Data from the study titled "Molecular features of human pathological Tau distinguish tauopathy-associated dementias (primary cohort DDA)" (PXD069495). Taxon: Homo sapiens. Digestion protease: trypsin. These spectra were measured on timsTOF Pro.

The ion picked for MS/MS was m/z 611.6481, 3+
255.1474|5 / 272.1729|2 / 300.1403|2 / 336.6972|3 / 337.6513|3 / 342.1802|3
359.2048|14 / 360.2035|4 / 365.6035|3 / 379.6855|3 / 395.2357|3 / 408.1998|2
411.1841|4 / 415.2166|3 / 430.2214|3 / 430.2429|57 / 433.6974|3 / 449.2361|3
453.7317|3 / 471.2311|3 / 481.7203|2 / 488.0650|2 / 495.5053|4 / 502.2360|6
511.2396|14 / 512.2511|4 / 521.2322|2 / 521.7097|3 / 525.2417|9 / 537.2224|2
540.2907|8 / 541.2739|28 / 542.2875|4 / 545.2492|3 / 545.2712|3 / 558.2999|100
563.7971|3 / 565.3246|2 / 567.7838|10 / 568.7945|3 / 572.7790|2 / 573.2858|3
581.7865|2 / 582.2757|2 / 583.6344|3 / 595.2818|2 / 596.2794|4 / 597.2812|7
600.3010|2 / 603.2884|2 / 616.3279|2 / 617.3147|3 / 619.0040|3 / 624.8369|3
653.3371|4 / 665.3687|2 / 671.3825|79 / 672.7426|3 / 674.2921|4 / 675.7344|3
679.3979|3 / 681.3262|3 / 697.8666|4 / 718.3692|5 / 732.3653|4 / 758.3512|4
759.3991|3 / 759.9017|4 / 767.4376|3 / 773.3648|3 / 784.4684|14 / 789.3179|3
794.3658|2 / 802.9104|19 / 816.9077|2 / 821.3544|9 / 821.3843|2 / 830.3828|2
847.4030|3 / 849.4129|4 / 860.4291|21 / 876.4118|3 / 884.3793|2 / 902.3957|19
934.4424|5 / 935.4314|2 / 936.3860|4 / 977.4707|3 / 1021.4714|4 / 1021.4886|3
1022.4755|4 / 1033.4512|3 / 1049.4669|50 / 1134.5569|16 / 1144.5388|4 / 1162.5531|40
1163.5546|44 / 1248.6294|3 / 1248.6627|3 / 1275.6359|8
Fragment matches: {"y2-NH3": 255.1474, "y2": 272.1729, "y3-NH3": 342.1802, "y3": 359.2048, "SWR internal": 430.2214, "y4": 430.2429, "b4": 502.2360, "b8^2": 525.2417, "y5-H2O": 540.2907, "y5-NH3": 541.2739, "DSWR internal": 545.2492, "y5": 558.2999, "b9-H2O^2": 572.7790, "b9-H2O^2+i": 573.2858, "b9^2": 581.7865, "y6": 671.3825, "y12^2": 759.3991, "y12^2+i": 759.9017, "y7-NH3": 767.4376, "b6": 773.3648, "y7": 784.4684, "y13^2": 802.9104, "b14-NH3^2": 821.3843, "y14^2": 860.4291, "b7-H2O": 884.3793, "b7": 902.3957, "a8": 1021.4714, "a8+i": 1022.4755, "b8": 1049.4669, "a9": 1134.5569, "b9-H2O": 1144.5388, "b9": 1162.5531, "b9+i": 1163.5546, "b10": 1275.6359}
Leading candidate: LDSWRDEFLIQASPR
Conf.: secure, 99%
Modifications: none
Organism: Homo sapiens
Measured neutral mass: 1831.922 Da
Peptide ends: one end was not made by the enzyme
Order taken from the database: R5-D6, P14-R15